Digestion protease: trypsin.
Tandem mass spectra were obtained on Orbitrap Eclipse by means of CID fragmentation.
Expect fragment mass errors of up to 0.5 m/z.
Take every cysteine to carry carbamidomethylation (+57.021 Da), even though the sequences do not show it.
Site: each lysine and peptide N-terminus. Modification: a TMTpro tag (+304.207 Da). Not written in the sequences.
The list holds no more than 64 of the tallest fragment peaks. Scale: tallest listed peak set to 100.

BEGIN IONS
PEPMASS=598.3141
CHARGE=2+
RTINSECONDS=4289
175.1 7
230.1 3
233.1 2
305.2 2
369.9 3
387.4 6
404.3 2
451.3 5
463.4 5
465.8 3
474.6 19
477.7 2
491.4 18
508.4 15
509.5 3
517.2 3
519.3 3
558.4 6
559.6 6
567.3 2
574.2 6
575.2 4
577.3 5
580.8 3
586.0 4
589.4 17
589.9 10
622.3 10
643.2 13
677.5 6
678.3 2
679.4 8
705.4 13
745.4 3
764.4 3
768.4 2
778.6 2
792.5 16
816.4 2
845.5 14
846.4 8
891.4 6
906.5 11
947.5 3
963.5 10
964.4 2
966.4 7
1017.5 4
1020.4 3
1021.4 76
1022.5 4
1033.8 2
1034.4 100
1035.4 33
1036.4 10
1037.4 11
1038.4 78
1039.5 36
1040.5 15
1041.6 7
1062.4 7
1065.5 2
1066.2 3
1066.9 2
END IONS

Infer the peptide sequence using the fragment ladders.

The precursor has m/z 598.3141 and charge 2+, which gives a neutral mass of 1194.614 Da.

y ions in order from the C-terminus, measured from water plus a proton (19.018):
y1 175.1: +156.1 = R
y3 404.3: +229.2 = possibly D + N, or Q + T (order not shown)
y4 517.2: +112.9 = L/I
y6 705.4: +188.2 = possibly G + M, or S + T (order not shown)
What is left from the last y ion to MH+: 490.2 = W with the terminal +304.21

b ladder, starting at 1.007 for a proton, read from the N-terminus:
b1 491.4: +490.4 = W with the terminal +304.21
b2 622.3: +130.9 = M
b3 679.4: +57.1 = G
b4 792.5: +113.1 = L/I
b5 906.5: +114.0 = N
b6 1021.4: +114.9 = D
Last b -> MH+ - H2O (whole peptide): 156.2 = R

For the matched peptide, WMGLNDR, the calculated mass is 1194.614 Da. Telling L from I takes more than these masses.

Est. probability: 0.99
Matched peaks: y1 = 175.1, y3 = 404.3, a1 = 463.4, b1 = 491.4, y4 = 517.2, precursor-H2O 2+ = 589.4, b2 = 622.3, b3 = 679.4, y6 = 705.4, b4 = 792.5, b5 = 906.5, b6 = 1021.4, b6 isotope = 1022.5